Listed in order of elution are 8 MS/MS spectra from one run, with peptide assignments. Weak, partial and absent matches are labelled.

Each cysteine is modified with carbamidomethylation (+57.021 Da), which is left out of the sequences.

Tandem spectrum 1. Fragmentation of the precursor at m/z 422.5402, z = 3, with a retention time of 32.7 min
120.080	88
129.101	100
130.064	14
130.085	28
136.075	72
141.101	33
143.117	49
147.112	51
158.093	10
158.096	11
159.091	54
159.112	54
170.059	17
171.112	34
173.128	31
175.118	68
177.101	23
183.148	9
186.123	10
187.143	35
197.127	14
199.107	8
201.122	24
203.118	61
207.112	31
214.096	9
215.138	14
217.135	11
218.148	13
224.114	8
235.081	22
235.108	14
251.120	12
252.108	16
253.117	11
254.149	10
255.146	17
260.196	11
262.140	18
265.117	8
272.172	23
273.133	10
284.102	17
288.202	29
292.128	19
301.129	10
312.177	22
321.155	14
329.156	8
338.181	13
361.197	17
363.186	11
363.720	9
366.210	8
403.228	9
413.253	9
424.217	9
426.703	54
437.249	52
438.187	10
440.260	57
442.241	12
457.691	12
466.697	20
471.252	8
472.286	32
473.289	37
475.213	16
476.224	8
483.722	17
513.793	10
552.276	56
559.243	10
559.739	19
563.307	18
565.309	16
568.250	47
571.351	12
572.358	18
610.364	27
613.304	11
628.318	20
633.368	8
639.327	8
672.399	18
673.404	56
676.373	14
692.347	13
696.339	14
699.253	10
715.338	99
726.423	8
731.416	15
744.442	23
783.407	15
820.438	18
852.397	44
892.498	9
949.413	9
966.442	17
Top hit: IWNHYDVYR (98%)
Precursor error: -0.1 ppm
Order not fixed by the main ion series: I1-W2
What each peak is:
715.338: y5
136.075: immonium Y
175.118: y1
552.276: y4
426.703: y6++
159.091: immonium W
437.249: y3
568.250: y8-NH3++
852.397: y6
272.172: a2
966.442: y7
483.722: y7++
475.213: y7-NH3++
321.155: y2-NH3
338.181: y2
158.093: y1-NH3
438.187: internal-WNH
949.413: y7-NH3

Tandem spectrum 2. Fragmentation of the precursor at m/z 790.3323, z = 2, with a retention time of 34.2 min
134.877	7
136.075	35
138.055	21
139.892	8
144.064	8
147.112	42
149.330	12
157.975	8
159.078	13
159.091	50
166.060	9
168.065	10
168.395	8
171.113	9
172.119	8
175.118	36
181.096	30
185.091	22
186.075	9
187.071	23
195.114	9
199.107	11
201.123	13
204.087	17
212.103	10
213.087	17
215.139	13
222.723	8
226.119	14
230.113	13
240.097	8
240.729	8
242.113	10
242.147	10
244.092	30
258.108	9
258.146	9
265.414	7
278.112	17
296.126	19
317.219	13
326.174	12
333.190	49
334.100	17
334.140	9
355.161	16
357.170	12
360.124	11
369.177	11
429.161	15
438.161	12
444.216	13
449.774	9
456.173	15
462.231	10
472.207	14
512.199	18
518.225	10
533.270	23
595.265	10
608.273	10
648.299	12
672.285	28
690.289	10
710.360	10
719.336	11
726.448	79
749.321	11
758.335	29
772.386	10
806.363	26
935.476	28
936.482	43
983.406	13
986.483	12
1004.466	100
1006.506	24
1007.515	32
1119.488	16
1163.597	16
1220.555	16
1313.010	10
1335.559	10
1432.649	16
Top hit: M(+15.99)PDTDPTASDAEWK (98%)
Precursor error: -0.5 ppm
Order not fixed by the main ion series: M1-P2, P6-T7, A8-S9
What each peak is:
1004.466: y9
159.091: immonium W
333.190: y2
147.112: y1
181.096: b2-CH4SO
758.335: precursor-CH4SO++
806.363: y7
533.270: y4
512.199: b5-CH4SO
1119.488: y10
1220.555: y11
429.161: internal-PDTD
444.216: y3-H2O
648.299: y5
360.124: b3
1335.559: y12
462.231: y3

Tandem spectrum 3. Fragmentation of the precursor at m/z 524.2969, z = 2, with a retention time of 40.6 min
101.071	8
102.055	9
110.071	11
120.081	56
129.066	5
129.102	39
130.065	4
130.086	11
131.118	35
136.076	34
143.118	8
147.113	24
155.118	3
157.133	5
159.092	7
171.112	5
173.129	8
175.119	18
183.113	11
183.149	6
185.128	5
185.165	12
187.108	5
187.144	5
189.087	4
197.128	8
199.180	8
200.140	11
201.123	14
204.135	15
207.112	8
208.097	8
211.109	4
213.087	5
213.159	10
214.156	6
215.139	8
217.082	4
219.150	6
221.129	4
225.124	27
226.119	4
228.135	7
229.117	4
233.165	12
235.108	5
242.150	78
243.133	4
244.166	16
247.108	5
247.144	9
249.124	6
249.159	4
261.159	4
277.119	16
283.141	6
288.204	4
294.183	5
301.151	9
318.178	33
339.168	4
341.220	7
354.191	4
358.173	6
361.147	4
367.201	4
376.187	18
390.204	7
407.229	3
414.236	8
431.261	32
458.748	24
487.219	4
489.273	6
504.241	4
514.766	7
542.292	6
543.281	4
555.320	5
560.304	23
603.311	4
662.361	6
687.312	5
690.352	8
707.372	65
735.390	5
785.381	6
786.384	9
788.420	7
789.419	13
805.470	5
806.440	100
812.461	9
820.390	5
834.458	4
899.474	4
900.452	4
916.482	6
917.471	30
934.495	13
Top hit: IQVFELNGK (99%)
Precursor error: +3.1 ppm
Order not fixed by the main ion series: none
What each peak is:
806.440: y7
242.150: b2
707.372: y6
120.081: immonium F
129.102: y1-H2O
318.178: y3
431.261: y4
917.471: y8-NH3
225.124: b2-NH3
458.748: y8-H2O++
147.113: y1
560.304: y5
376.187: internal-VFE
277.119: internal-FE
204.135: y2
934.495: y8
789.419: y7-NH3
200.140: internal-QV-CO
130.086: y1-NH3
102.055: immonium E
247.144: internal-VF
301.151: y3-NH3
101.071: immonium Q
215.139: internal-EL-CO
690.352: y6-NH3
414.236: y4-NH3
341.220: b3
390.204: internal-FEL
228.135: internal-QV
214.156: a2
249.124: internal-FE-CO
219.150: internal-VF-CO
542.292: y5-H2O
916.482: y8-H2O
489.273: internal-VFEL
187.108: y2-NH3
543.281: y5-NH3
354.191: y6++
504.241: internal-QVFE
243.133: internal-EL

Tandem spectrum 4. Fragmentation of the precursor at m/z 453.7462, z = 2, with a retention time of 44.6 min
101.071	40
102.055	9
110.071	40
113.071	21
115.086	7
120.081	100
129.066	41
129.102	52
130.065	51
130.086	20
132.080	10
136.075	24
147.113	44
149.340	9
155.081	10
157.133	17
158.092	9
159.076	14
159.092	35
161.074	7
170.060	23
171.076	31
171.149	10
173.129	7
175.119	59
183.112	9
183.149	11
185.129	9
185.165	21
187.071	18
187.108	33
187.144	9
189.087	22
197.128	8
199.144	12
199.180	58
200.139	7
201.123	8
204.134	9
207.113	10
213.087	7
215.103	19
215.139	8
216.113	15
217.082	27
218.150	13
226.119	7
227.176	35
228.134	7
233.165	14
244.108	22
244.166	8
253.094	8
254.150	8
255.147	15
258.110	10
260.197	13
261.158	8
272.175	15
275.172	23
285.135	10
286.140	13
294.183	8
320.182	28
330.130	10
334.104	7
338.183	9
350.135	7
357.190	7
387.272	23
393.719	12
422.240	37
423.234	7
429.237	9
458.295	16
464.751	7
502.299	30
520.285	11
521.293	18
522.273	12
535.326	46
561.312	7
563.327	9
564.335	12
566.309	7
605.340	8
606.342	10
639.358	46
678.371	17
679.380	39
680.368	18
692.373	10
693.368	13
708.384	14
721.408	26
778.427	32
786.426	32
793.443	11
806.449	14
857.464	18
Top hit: GAGWLFGAK (98%)
Precursor error: +2.1 ppm
Order not fixed by the main ion series: G1-A2
What each peak is:
120.081: immonium F
129.102: y1-H2O
535.326: y5
147.113: y1
129.066: b2
101.071: a2
422.240: y4
159.092: immonium W
778.427: y7
721.408: y6
275.172: y3
130.086: y1-NH3
218.150: y2
158.092: a3
201.123: y2-NH3
200.139: y2-H2O
357.190: internal-GWL

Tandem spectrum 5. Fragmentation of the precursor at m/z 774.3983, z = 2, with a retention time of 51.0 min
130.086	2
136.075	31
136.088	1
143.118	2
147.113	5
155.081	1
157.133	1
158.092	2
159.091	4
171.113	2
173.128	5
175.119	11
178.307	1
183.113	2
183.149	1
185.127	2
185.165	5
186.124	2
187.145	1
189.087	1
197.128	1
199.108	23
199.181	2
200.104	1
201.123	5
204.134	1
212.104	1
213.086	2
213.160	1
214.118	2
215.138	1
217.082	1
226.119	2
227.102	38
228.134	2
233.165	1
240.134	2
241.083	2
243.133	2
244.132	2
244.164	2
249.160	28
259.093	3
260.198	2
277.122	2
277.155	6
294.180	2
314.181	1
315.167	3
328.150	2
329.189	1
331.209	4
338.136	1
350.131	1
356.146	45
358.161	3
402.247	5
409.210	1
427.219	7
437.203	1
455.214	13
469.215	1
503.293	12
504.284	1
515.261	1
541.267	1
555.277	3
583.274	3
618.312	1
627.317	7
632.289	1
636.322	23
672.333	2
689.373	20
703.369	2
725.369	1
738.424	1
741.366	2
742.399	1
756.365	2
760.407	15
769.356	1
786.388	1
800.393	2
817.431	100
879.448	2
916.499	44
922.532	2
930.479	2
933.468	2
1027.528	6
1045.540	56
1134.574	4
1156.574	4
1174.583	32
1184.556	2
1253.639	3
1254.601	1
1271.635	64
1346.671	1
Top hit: YLPEEVGAWTAGVR (99%)
Precursor error: +2.6 ppm
Order not fixed by the main ion series: Y1-L2, G12-V13
What each peak is:
817.431: y8
1271.635: y12
1045.540: y10
356.146: internal-PEE
916.499: y9
227.102: internal-PE
1174.583: y11
136.075: immonium Y
249.160: a2
199.108: internal-PE-CO
636.322: y12++
689.373: y6
760.407: y7
455.214: internal-PEEV
503.293: y5
175.119: y1
627.317: y12-H2O++
1027.528: y10-H2O
277.155: b2
402.247: y4
1156.574: y11-H2O
331.209: y3
159.091: immonium W
259.093: internal-EE
358.161: internal-EEV
583.274: internal-PEEVGA
241.083: internal-EE-H2O
158.092: y1-NH3
228.134: internal-VGA
1254.601: y12-NH3
632.289: b5
338.136: internal-PEE-H2O
742.399: y7-H2O
314.181: y3-NH3

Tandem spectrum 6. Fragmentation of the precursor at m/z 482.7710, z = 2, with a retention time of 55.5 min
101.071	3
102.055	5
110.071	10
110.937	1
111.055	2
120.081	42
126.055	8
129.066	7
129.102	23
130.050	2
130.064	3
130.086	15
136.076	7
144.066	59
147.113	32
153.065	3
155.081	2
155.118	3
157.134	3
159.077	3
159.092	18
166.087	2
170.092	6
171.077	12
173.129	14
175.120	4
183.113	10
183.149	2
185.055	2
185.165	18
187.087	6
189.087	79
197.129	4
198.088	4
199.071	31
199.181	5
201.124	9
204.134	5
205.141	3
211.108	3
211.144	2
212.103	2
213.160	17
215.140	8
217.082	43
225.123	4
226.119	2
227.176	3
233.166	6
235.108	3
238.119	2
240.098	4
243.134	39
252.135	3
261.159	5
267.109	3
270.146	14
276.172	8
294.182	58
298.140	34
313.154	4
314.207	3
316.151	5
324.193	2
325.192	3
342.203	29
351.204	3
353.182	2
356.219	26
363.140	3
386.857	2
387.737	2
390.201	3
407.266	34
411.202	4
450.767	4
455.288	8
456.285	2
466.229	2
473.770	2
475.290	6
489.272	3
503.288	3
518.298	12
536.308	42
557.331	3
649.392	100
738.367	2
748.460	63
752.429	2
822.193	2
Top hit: DTVIEIFK (95%)
Precursor error: -0.3 ppm
Order not fixed by the main ion series: D1-T2
What each peak is:
649.392: y5
189.087: a2
748.460: y6
294.182: y2
217.082: b2
536.308: y4
120.081: immonium F
243.134: internal-IE
298.140: b3-H2O
407.266: y3
147.113: y1
199.071: b2-H2O
342.203: internal-VIE
356.219: internal-IEI
129.102: y1-H2O
185.165: internal-VI-CO
213.160: internal-VI
130.086: y1-NH3
173.129: internal-TV-CO
518.298: y4-H2O
183.113: internal-TV-H2O
201.124: internal-TV
455.288: internal-VIEI
215.140: internal-IE-CO
276.172: y2-H2O
233.166: internal-IF-CO
102.055: immonium E
316.151: b3
261.159: internal-IF
225.123: internal-IE-H2O
503.288: internal-IEIF
314.207: internal-TVI
390.201: internal-EIF
473.770: precursor-H2O++
324.193: internal-VIE-H2O

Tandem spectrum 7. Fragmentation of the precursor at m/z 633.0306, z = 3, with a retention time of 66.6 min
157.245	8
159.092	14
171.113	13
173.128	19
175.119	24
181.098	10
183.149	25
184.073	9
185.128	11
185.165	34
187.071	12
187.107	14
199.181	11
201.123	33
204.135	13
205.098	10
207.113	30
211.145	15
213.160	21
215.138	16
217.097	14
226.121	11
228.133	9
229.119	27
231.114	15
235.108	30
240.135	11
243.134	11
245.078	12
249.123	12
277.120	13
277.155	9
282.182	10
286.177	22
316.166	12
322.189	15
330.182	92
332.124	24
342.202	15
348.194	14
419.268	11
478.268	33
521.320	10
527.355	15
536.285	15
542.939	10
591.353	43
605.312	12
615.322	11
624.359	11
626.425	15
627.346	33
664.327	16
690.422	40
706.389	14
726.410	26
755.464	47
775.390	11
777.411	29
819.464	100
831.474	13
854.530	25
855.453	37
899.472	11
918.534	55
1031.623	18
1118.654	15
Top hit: not identified
Several fragments fit a peptide of similar m/z: FSLVEVIAM(+15.99)IK, 2+, precursor 633.36. Ions: b2 235.108, b3 348.194, y4 478.268, y5 591.353, y6 690.422, y7 819.464, y8 918.534, y9 1031.623, y10 1118.654

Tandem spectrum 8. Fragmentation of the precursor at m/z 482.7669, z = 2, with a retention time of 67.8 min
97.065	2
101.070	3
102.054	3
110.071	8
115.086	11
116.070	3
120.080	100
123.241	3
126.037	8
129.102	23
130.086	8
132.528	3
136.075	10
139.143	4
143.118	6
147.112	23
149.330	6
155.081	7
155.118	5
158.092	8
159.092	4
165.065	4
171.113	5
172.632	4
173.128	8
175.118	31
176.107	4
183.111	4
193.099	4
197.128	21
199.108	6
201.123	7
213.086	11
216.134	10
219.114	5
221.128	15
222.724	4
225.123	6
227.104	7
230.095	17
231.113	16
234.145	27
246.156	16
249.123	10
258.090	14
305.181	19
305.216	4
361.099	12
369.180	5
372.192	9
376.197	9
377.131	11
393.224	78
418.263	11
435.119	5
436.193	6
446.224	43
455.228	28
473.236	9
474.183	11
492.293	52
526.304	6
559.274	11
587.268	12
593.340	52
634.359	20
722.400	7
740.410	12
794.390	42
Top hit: (-17.03)-QLFTVFAR (95%)
Precursor error: +1.5 ppm
Order not fixed by the main ion series: Q1-L2
What each peak is:
120.080: immonium F
393.224: y3
593.340: y5
492.293: y4
175.118: y1
455.228: b4-H2O
197.128: a2
246.156: y2
231.113: internal-FT-H2O
221.128: internal-FT-CO
740.410: y6
249.123: internal-FT
372.192: b3
376.197: y3-NH3
473.236: b4
173.128: internal-TV-CO
158.092: y1-NH3
201.123: internal-TV
722.400: y6-H2O
225.123: b2
219.114: internal-FA
183.111: internal-TV-H2O
101.070: immonium Q

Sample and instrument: Metaproteomic survey of the coral holobiont in nine reef-building coral species sampled as apparently healthy colonies or colonies with Stony Coral Tissue Loss Disease (SCTLD), to find molecular traits of disease progression shared across species. The runs here cover six species. Conditions of this sample: organism: Meandrina meandrites; material: coral nubbin (tissue with skeleton). The digesting enzyme was trypsin. The experiment used Orbitrap Fusion Lumos as its mass spectrometer.